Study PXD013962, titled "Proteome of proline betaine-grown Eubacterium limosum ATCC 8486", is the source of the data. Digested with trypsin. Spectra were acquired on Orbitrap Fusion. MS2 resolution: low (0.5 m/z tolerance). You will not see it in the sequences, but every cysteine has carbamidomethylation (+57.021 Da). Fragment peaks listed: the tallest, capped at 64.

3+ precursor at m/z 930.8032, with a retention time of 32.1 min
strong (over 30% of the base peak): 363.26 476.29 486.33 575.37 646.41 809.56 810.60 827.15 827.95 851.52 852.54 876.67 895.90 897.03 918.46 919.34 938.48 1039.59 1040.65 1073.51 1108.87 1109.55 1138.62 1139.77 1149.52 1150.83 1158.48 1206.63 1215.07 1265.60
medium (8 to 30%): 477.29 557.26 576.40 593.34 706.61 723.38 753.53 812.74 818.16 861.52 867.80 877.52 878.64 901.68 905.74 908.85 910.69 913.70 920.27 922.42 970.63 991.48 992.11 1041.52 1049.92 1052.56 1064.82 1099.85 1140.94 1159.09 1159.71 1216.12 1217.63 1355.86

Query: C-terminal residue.
The residue is lysine (K).

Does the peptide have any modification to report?
None to report.

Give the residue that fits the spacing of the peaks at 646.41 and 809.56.
Difference 163.15, in line with tyrosine (Y) (residue mass 163.06).

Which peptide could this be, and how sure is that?
KPYFIAMPTTAGTGSEVTEYAVITDK
Match probability: 99%
Not ruled out: none found

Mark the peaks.
| m/z | ion |
|---|---|
| 363.26 | y3 |
| 476.29 | y4 |
| 575.37 | y5 |
| 646.41 | y6 |
| 809.56 | y7 |
| 938.48 | y8 |
| 1039.59 | y9 |
| 1138.62 | y10 |
| 706.61 | y13²⁺ |
| 922.42 | y18²⁺ |
| 970.63 | y19²⁺ |
| 851.52 | b7 |
| 827.15 | b16²⁺ |
| 876.67 | b17²⁺ |
| 991.48 | b19²⁺ |
| 1073.51 | b20²⁺ |
| 1108.87 | b21²⁺ |
| 1158.48 | b22²⁺ |
| 1215.07 | b23²⁺ |
| 1265.60 | b24²⁺ |
| 753.53 | b15-H2O²⁺ |
| 818.16 | b16-H2O²⁺ |
| 477.29 | y4 isotope |
| 576.40 | y5 isotope |
| 1139.77 | y10 isotope |

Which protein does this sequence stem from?
Butanol dehydrogenase (B2M23_02350, A0AAC9QRL0), residues 126 to 151; it is shared, with other genes numbering 2.

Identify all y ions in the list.
y3, y4, y5, y6, y7, y8, y9, y10, y13, y18 and y19.